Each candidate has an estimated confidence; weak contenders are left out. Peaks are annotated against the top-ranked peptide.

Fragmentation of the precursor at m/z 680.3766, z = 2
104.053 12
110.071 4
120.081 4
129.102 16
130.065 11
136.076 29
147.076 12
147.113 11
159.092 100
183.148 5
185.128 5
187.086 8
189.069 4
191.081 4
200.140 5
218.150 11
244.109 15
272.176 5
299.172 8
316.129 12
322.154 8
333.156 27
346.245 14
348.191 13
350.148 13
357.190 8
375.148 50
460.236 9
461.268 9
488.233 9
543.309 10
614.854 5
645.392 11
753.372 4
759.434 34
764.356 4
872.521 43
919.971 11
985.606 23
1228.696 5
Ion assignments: 147.113 y1 +K, 218.150 y2 +A, 346.245 y3 +K, 461.268 y4 +D, 645.392 y6 +AI, 759.434 y7 +N, 872.521 y8 +L, 985.606 y9 +L, 1228.696 y11 +GW, 614.854 y11(2+), 189.069 b2 +MG, 375.148 b3 +W, 488.233 b4 +L, 129.102 y1-H2O, 200.140 y2-H2O, 460.236 a4, 185.128 internal AI, 244.109 internal GW, 299.172 internal LNA, 357.190 internal GWL, 104.053 Imm-M, 159.092 Imm-W
What it could be:
* MGWLLNAIDKAK [99%]
Monoisotopic mass: 1358.7380 Da
Matched intensity: 69%
Backbone bonds with an ion: 10 of 11
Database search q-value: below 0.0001
Species: Caulobacter vibrioides
Observed mass: 1358.739 Da
Stretches of unproven order: A7-I8

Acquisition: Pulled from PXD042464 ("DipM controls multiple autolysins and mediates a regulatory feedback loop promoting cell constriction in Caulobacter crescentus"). Biological source: Caulobacter vibrioides. Conditions of this sample: strain: NA1000 derivative; material: cells; extract: anti-FLAG co-immunoprecipitation after formaldehyde crosslinking. Cleavage enzyme: trypsin. Run on Q Exactive Plus, fragmented with HCD.